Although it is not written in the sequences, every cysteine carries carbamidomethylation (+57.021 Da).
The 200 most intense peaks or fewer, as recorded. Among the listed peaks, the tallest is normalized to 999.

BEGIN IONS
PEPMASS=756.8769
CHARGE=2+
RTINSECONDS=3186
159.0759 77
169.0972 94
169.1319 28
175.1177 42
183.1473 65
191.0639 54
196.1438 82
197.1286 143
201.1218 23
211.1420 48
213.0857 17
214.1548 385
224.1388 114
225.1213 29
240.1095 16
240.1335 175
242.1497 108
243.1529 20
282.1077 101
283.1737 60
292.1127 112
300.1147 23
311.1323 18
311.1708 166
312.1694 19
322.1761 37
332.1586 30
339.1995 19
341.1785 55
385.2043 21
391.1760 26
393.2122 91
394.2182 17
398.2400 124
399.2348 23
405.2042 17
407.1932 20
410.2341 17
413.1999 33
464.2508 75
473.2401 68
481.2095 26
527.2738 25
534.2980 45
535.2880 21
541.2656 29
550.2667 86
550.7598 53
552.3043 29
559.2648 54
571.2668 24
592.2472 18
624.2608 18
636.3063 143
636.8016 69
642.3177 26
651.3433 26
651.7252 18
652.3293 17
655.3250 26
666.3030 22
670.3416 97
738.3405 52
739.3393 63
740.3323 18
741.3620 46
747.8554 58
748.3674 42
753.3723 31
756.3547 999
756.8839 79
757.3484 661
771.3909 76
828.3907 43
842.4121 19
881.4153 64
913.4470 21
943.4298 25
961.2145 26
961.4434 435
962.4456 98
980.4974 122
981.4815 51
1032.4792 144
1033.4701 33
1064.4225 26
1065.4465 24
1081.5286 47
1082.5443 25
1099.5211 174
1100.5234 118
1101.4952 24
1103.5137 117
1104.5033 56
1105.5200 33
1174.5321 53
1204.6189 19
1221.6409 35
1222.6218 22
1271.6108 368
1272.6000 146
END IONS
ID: QLPAAAPDKTEVTGD
Assignment confidence: 99%
Mods: none
Calculated mass: 1511.7468 Da
Error: -5.0 ppm
Explained intensity: 44%
Cleavages seen: 8 of 14
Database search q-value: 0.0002
Cleavage: one end was not made by the enzyme
Order not fixed by the main ion series: Q1-L2, P7-E11, G14-D15
Marked peaks: {"961.4434": "y9", "214.1548": "a2", "1271.6108": "y13", "240.1335": "internal PAA", "311.1708": "internal PAAA", "1032.4792": "y10", "636.3063": "y13 2+", "1103.5137": "y11", "224.1388": "b2-H2O", "292.1127": "y3", "242.1497": "b2", "962.4456": "y9 13C", "670.3416": "internal PDKTEV", "169.0972": "internal PA", "393.2122": "b4-NH3", "159.0759": "internal TG", "464.2508": "b5-NH3", "183.1473": "internal LP-CO", "341.1785": "internal PDK", "191.0639": "y2", "1174.5321": "y12", "211.1420": "internal LP", "534.2980": "b6-H2O", "748.3674": "prec-NH3 2+", "322.1761": "b3-NH3", "1221.6409": "b12", "552.3043": "b6", "225.1213": "b2-NH3", "391.1760": "y4", "943.4298": "y9-H2O", "571.2668": "internal PDKTE", "201.1218": "internal VT", "535.2880": "b6-NH3", "243.1529": "b2 13C", "1204.6189": "b12-NH3", "339.1995": "b3", "394.2182": "b4-NH3 13C", "213.0857": "internal PD", "410.2341": "b4"}

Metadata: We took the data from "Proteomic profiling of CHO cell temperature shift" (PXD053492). The specimen is from Cricetulus griseus. Conditions of this sample: strain: CHO-K1 (monoclonal antibody producing); material: cells; medium: SFM-II; treatment: 37 °C (no shift). The proteins were cleaved with trypsin. Setup: Orbitrap Eclipse, HCD.